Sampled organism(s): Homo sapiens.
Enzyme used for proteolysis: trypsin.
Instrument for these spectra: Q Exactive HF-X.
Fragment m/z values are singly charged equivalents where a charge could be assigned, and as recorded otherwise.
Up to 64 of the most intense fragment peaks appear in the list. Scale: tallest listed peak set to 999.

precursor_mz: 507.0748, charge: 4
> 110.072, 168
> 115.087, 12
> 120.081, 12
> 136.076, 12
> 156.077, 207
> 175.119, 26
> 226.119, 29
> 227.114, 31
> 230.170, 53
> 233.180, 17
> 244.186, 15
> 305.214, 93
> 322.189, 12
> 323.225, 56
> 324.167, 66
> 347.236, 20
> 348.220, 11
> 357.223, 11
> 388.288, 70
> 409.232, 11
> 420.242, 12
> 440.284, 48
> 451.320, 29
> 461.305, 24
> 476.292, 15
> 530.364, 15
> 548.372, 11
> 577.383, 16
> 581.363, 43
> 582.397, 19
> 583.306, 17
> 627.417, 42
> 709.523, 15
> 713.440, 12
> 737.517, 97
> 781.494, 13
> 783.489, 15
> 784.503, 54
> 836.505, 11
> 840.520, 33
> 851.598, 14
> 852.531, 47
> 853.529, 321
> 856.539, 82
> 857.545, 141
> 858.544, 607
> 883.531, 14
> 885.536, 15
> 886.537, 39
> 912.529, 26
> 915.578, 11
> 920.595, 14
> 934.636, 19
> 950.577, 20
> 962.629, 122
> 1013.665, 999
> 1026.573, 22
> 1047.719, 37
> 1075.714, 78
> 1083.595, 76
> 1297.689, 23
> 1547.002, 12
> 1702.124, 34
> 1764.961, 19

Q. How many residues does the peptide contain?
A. Peptide length = 10 residues.

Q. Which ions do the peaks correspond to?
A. 156.077 y1; 227.114 y2; 324.167 y3; 853.529 y5; 950.577 y6; 737.517 b1; 962.629 b3; 1075.714 b4; 1702.124 b7; 709.523 a1; 934.636 a3; 1047.719 a4; 627.417 internal PPK[TMTpro]; 110.072 immonium H; 305.214 cleaved tag

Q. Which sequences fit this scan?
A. [TMTpro]-K[TMTpro]PQLPPK[TMTpro]PAH
Probability: 99%

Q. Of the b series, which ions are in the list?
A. b1, b3, b4 and b7.

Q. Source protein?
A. Xin actin-binding repeat-containing protein 1 (XIRP1, Q702N8), residues 1323 to 1332.

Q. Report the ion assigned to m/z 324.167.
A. m/z 324.167 is y3: the last 3 residues (PAH), charge 1+.